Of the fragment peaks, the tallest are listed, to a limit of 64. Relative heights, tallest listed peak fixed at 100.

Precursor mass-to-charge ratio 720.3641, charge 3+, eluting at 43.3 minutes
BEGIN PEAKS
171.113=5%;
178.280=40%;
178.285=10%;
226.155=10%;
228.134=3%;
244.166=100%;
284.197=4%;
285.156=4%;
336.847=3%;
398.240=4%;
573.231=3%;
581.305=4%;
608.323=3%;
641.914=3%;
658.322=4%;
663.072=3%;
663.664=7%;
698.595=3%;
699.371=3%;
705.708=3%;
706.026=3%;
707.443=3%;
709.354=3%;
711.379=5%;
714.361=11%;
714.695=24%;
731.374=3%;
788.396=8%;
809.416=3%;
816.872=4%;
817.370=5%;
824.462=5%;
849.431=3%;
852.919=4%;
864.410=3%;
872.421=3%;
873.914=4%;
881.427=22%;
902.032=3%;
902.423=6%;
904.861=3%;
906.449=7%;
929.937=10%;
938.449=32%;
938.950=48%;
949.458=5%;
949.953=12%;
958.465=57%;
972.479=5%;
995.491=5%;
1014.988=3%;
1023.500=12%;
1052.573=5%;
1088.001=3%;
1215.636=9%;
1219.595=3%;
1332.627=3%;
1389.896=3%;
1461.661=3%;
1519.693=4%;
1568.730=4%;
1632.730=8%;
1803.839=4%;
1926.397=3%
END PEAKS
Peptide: LGINGENM[Oxidation]VYLDLSHKDPK
P(correct): 99%
Formula: C94H151N25O31S
Calculated monoisotopic mass: 2158.0729 Da
Precursor mass error: -1.1 ppm
Share of listed intensity explained: 72%
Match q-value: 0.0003
From protein: Succinate dehydrogenase flavoprotein subunit (sdhA, P08065)
What each peak is: b2 at 171.113 | y2-H2O at 226.155 | int. IN at 228.134 | y2 at 244.166 | b3 at 284.197 | int. GIN at 285.156 | b4 at 398.240 | y10++ at 608.323 | y17+++ at 663.664 | y12-CH4SO++ at 699.371 | y6 at 711.379 | prec-H2O+++ at 714.361 | prec-NH3+++ at 714.695 | y12++ at 731.374 | y13++ at 788.396 | y7 at 824.462 | y15-CH4SO++ at 849.431 | y14++ at 852.919 | y15-H2O++ at 872.421 | y15++ at 881.427 | y16-CH4SO++ at 906.449 | y16-NH3++ at 929.937 | y16++ at 938.449 | y16++ isotope at 938.950 | b17-H2O++ at 949.458 | b17-NH3++ at 949.953 | b17++ at 958.465 | y18-NH3++ at 1014.988 | y18++ at 1023.500 | y9 at 1052.573 | y10 at 1215.636

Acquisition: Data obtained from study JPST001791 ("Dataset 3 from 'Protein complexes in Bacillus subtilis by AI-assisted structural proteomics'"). organism=Bacillus subtilis subsp. subtilis str. 168. Digestion enzyme: trypsin. These spectra were measured on Orbitrap Fusion Lumos.